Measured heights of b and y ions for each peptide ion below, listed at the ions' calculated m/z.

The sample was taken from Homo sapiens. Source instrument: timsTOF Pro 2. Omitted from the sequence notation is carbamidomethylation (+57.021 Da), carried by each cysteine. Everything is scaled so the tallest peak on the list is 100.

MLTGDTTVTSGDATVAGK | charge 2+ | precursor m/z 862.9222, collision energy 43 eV
1480.713 32% y16 | 1379.665 40% y15 | 1322.643 39% y14 | 1207.616 14% y13 | 1106.569 43% y12 | 1005.521 36% y11 | 920.439 39% b9 | 906.453 53% y10 | 819.392 32% b8 | 805.405 100% y9 |
718.373 53% y8 | 661.352 41% y7 | 619.276 54% b6 | 546.325 28% y6 | 518.228 31% b5 | 475.287 44% y5 | 346.180 28% b3 | 275.171 62% y3

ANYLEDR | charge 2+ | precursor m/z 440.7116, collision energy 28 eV
809.379 46% y6 | 695.336 100% y5 | 532.273 75% y4 | 419.188 46% y3 | 349.151 13% b3 | 290.146 43% y2

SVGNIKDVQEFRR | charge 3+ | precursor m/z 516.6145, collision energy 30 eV
949.485 58% y7 | 735.390 58% y5 | 681.368 70% y11 2+ | 652.857 50% y10 2+ | 595.836 100% y9 2+ | 478.288 59% y3 | 475.246 59% y7 2+ | 417.733 79% y6 2+

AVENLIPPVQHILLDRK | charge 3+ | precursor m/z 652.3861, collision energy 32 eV
1315.784 42% y11 | 1121.679 42% y9 | 894.552 52% y7 | 893.023 39% y15 2+ | 828.501 66% y14 2+ | 714.938 75% y12 2+ | 658.396 100% y11 2+ | 644.409 57% y5 | 640.366 40% b6 | 531.325 35% y4 |
527.282 42% b5 | 418.241 36% y3 | 414.198 54% b4

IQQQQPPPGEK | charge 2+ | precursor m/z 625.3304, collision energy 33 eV
1008.511 64% y9 | 917.484 11% b8 | 880.452 100% y8 | 820.431 48% b7 | 752.394 60% y7 | 626.326 90% b5 | 624.335 79% y6 | 527.282 49% y5 | 430.230 84% y4

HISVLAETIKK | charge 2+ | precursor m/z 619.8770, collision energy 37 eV
1101.688 16% y10 | 988.604 100% y9 | 964.546 19% b9 | 901.572 32% y8 | 851.462 33% b8 | 802.503 30% y7 | 750.414 94% b7 | 689.419 45% y6 | 621.372 15% b6 | 618.382 43% y5 |
550.335 32% b5 | 489.340 18% y4 | 437.251 56% b4 | 338.182 86% b3 | 251.150 65% b2

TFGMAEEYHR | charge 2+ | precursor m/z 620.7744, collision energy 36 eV
1139.494 29% y9 | 992.425 61% y8 | 935.404 8% y7 | 804.363 100% y6 | 733.326 79% y5 | 604.284 50% y4 | 508.222 62% b5 | 475.241 10% y3 | 312.178 21% y2 | 306.145 55% b3

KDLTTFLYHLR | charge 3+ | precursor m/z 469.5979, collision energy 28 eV
1050.573 44% y8 | 982.524 38% b8 | 949.525 40% y7 | 848.478 53% y6 | 819.461 72% b7 | 706.377 27% b6 | 701.409 71% y5 | 639.846 31% y10 2+ | 588.325 100% y4 | 582.332 78% y9 2+ |
560.295 57% b9 2+ | 559.309 51% b5 | 525.790 92% y8 2+ | 425.262 58% y3 | 357.213 56% b3 | 351.208 54% y5 2+ | 288.203 49% y2 | 244.129 47% b2

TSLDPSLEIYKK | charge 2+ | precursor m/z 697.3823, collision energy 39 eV
1292.710 44% y11 | 1247.652 34% b11 | 1205.678 60% y10 | 1119.557 60% b10 | 1092.594 64% y9 | 977.567 100% y8 | 880.514 32% y7 | 793.482 71% y6 | 714.367 28% b7 | 680.398 16% y5 |
551.355 26% y4 | 514.251 43% b5 | 438.271 44% y3 | 417.198 62% b4 | 275.208 32% y2

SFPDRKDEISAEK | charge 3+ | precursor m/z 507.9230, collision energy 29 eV
975.453 8% b8 | 919.473 9% y8 | 791.378 5% y7 | 731.383 15% b6 | 717.865 15% y12 2+ | 676.351 21% y6 | 644.331 100% y11 2+ | 595.804 21% y10 2+ | 547.309 23% y5 | 538.291 9% y9 2+ |
488.230 22% b8 2+ | 460.240 18% y8 2+ | 434.225 13% y4 | 347.193 14% y3 | 276.155 12% y2 | 235.108 14% b2

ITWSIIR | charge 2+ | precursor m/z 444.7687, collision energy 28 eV
775.446 88% y6 | 674.398 77% y5 | 488.319 100% y4 | 401.287 37% y3 | 288.203 42% y2